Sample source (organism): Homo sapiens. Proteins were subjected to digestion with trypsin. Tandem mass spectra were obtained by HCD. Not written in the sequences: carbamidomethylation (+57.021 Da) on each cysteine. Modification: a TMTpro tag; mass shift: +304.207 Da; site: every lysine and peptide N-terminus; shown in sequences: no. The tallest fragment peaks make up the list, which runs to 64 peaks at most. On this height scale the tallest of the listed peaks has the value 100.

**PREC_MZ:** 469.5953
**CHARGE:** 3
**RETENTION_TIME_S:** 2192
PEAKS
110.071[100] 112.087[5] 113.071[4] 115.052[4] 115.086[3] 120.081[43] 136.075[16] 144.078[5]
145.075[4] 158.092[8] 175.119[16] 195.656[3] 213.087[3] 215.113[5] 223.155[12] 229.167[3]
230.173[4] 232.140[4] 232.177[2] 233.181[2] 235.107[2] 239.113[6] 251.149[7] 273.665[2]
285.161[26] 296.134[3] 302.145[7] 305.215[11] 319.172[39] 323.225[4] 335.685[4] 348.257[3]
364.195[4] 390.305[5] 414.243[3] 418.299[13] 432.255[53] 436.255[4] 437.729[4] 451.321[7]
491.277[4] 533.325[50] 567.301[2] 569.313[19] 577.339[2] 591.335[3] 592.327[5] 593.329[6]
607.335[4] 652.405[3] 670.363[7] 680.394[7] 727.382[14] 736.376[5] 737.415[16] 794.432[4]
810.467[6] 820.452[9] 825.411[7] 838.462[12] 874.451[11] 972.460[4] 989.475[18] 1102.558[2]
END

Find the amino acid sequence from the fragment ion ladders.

The neutral mass calculated from the precursor m/z 469.5953 and charge 3+ is 1405.764 Da.

We read the y series from the C-terminus, starting from water plus a proton (19.018):
y1 175.119: +156.101 = R
y2 232.140: +57.021 = G
y3 319.172: +87.032 = S
y4 432.255: +113.083 = L/I
y5 569.313: +137.058 = H
y6 670.363: +101.050 = T
y7 727.382: +57.019 = G
y8 874.451: +147.069 = F
y9 989.475: +115.024 = D
From the last y ion to the whole peptide (MH+): 417.30 = L/I with the terminal +304.21

Series: b; read from: N-terminus; start: a proton (1.007):
b1 418.299: +417.292 = L/I with the terminal +304.21
b2 533.325: +115.026 = D
b3 680.394: +147.069 = F
b4 737.415: +57.021 = G
b5 838.462: +101.047 = T

The matched peptide reads IDFGTHISGR and has a calculated mass of 1405.764 Da. Telling L from I takes more than these masses.

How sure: 0.99
Assigned peaks: 110.071 [Imm-H] | 112.087 [Imm-R-17] | 120.081 [Imm-F] | 158.092 [y1-17] | 175.119 [y1] | 215.113 [y2-17] | 223.155 [int HI-28] | 232.140 [y2] | 239.113 [int TH] | 251.149 [int HI] | 285.161 [y5^2+] | 296.134 [int GTH] | 302.145 [y3-17] | 305.215 [cleaved tag] | 319.172 [y3] | 335.685 [y6^2+] | 364.195 [y7^2+] | 390.305 [a1] | 414.243 [y4-18] | 418.299 [b1] | 432.255 [y4] | 437.729 [y8^2+] | 533.325 [b2] | 569.313 [y5] | 670.363 [y6] | 680.394 [b3] | 727.382 [y7] | 737.415 [b4] | 810.467 [a5] | 820.452 [b5-18] | 838.462 [b5] | 874.451 [y8] | 972.460 [y9-17] | 989.475 [y9]